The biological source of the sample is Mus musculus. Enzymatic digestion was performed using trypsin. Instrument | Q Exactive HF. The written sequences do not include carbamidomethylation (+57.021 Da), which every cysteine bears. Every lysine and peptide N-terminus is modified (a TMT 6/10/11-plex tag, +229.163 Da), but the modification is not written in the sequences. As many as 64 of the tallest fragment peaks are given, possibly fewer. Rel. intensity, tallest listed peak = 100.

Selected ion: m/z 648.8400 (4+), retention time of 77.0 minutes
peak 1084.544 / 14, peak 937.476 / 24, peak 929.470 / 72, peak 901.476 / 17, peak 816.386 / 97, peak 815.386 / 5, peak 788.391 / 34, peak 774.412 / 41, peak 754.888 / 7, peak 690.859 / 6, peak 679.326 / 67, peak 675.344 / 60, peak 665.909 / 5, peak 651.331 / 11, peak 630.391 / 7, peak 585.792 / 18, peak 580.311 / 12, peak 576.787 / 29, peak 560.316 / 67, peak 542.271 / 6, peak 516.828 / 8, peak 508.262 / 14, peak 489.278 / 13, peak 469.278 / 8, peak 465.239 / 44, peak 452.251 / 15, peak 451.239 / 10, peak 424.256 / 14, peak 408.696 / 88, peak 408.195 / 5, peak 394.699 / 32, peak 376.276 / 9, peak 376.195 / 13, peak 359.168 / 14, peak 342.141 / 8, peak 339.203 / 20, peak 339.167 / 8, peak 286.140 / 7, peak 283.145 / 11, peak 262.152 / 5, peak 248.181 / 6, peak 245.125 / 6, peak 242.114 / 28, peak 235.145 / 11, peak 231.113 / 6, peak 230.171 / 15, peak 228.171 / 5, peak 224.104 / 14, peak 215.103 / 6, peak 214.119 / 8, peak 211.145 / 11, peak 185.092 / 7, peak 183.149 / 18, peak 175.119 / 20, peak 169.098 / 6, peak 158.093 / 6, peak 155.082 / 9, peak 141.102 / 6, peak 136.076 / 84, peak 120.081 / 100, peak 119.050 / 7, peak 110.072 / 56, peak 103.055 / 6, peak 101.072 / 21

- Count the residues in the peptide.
  Peptide length = 21 residues.

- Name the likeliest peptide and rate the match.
  YDGNHIPGSPLQFYVDAINSR
How sure: 90%

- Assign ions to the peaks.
  120.081 imm(F), 816.386 b5, 408.696 b5(2+), 136.076 imm(Y), 929.470 b6, 679.326 b4, 560.316 y5, 675.344 y6, 110.072 imm(H), 465.239 b6(2+), 774.412 y7, 788.391 a5, 576.787 b9-18(2+), 242.114 int(PGS), 937.476 y8, 101.072 imm(Q), 175.119 y1, 339.203 int(PLQ), 585.792 b9(2+), 183.149 int(IP-28), 901.476 a6, 230.171 intact tag, 452.251 int(PGSPL), 1084.544 y9, 359.168 y3-17, 508.262 b2, 224.104 int(PGS-18), 376.195 y3, 489.278 y4, 580.311 int(PGSPLQ), 211.145 int(IP), 651.331 a4, 155.082 int(PG), 339.167 int(PGSP), 286.140 int(VDA), 185.092 int(SP), 754.888 b12(2+), 245.125 y2-17, 690.859 b11(2+), 158.093 y1-17, 215.103 int(VD), 542.271 b8(2+), 262.152 y2

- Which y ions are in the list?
  y1, y2, y3, y4, y5, y6, y7, y8 and y9.

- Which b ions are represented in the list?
  b2, b4, b5, b6, b8, b9, b11 and b12.